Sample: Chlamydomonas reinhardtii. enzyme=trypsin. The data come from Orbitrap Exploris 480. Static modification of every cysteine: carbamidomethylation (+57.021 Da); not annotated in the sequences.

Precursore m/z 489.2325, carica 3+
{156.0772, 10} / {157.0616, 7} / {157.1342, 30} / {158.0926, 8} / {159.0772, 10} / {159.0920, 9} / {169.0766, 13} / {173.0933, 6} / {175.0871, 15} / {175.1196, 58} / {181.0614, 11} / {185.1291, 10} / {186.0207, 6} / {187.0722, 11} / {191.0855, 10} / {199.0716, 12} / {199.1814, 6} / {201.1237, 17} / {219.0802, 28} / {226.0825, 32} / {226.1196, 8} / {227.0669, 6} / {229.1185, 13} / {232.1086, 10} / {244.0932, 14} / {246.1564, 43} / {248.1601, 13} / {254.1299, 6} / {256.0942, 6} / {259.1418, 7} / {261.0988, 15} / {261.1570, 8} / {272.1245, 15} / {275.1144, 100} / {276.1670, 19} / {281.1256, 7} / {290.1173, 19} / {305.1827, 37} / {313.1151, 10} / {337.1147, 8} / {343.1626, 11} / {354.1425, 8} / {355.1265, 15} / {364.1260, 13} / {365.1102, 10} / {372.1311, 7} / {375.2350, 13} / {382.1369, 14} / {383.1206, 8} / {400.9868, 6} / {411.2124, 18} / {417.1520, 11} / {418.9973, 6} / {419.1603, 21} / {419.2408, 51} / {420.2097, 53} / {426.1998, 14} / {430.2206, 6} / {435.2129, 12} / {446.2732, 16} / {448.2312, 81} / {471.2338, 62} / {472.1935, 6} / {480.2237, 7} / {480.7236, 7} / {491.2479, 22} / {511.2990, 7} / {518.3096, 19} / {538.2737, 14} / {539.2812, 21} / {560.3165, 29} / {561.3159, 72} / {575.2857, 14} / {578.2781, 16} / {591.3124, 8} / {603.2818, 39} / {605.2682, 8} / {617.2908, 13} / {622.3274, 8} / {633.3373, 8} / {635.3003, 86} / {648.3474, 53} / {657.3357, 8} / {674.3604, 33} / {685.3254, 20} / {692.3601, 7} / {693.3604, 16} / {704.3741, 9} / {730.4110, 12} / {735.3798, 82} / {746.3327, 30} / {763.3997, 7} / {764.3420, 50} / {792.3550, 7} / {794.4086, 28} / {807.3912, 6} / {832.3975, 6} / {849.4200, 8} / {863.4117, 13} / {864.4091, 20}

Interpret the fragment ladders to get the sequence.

The precursor at m/z 489.2325, charge 3+, has a neutral mass of 1464.676 Da.

Take water plus a proton (19.018) as the start and read the y series from the C-terminus:
y2 248.1601: +229.1423 = tentatively K + T, order unknown
y3 305.1827: +57.0226 = G
y4 420.2097: +115.0270 = tentatively D
y5 491.2479: +71.0382 = A
y6 578.2781: +87.0302 = S
y7 635.3003: +57.0222 = G
y8 764.3420: +129.0417 = E
y9 863.4117: +99.0697 = V
Mass difference, last y ion to MH+: 602.27 = a stretch of undetermined residues

b-ion series, N-terminus onward, starting at 1.007 (a proton):
b2 219.0802: +218.0729 = tentatively A + M(+15.99), or M + S, order unknown
b3 290.1173: +71.0371 = A
b4 419.1603: +129.0430 = E
b6 603.2818: +184.1215 = tentatively A + L/I, order unknown

Putting the steps together: (218.0729 Da)AE(184.1215 Da)VEGSA(115.0270 Da)G(229.1423 Da). This is not a full sequence.

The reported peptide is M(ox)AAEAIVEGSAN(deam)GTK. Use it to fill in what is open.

M(ox)A weighs 218.073, for the gap of 218.0729.
AI weighs 184.121, for the gap of 184.1215.
N(deam) weighs 115.027, for the gap of 115.0270.
TK weighs 229.143, for the gap of 229.1423.
Total: 1464.677 Da calculated, 1464.676 Da from the precursor.

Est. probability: 99%
Matched peaks: 635.3003 is y7+, 420.2097 is y4+, 764.3420 is y8+, 603.2818 is b6+, 305.1827 is y3+, 746.3327 is y8-H2O+, 219.0802 is b2+, 491.2479 is y5+, 419.1603 is b4+, 539.2812 is b6-CH4SO+, 290.1173 is b3+, 578.2781 is y6+, 272.1245 is internal AAE, 426.1998 is b5-CH4SO+, 244.0932 is internal AN(deam)G, 575.2857 is a6+, 617.2908 is y7-H2O+, 863.4117 is y9+, 248.1601 is y2+, 343.1626 is internal AAEA, 191.0855 is a2+, 226.1196 is b3-CH4SO+